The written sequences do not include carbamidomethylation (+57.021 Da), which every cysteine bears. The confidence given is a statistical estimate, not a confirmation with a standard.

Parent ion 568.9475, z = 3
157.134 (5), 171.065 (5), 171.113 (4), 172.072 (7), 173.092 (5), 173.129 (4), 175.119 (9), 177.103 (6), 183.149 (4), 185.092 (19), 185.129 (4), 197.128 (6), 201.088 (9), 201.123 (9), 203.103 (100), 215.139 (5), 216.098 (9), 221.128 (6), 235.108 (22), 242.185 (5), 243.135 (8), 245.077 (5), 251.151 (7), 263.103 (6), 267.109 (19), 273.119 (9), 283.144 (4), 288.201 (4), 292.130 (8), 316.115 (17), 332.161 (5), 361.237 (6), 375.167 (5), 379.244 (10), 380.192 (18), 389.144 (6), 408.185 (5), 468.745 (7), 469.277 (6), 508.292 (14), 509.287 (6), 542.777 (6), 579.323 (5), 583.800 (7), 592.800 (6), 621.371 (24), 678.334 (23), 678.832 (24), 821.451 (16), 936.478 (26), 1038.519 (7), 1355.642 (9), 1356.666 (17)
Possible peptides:
  KLHEIAEDFTNGFSP: very strong, 99%
Elemental formula: C77H113N19O25 | Calculated monoisotopic mass: 1703.8155 Da | Matched intensity: 79% | Cleavages seen: 9 of 14 | Residues the ladder does not order: K1-L2, A6-E7, F9-T10, N11-G12, S14-P15
Identified fragments: internal-IA-CO (157.134); internal-NG (172.072); internal-AE-CO (173.092); y_2-H2O (185.092); internal-IA (185.129); internal-AE (201.088); y_2 (203.103); internal-EI-CO (215.139); internal-TN (216.098); internal-FS (235.108); b_2 (242.185); internal-EI (243.135); internal-ED (245.077); internal-LH (251.151); internal-DF (263.103); internal-HE (267.109); internal-TNG (273.119); internal-GFS (292.130); internal-AED (316.115); y_3-H2O (332.161); b_3-H2O (361.237); b_3 (379.244); internal-LHE (380.192); b_8 2+ (468.745); b_4 (508.292); b_10-H2O 2+ (583.800); b_10 2+ (592.800); b_5 (621.371); b_12 2+ (678.334); b_12 2+ M+1 (678.832); b_7 (821.451); b_8 (936.478); b_12 (1355.642)

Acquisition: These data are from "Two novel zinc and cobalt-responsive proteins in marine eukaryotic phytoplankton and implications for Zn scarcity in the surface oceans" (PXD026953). Sample details: organism: Thalassiosira pseudonana; strain: CCMP1335; material: whole cells; treatment: cobalt added (no zinc); time: log phase; medium: EDTA-buffered trace metal seawater medium. Digestion of the proteins employed trypsin. MS/MS acquired on Q Exactive.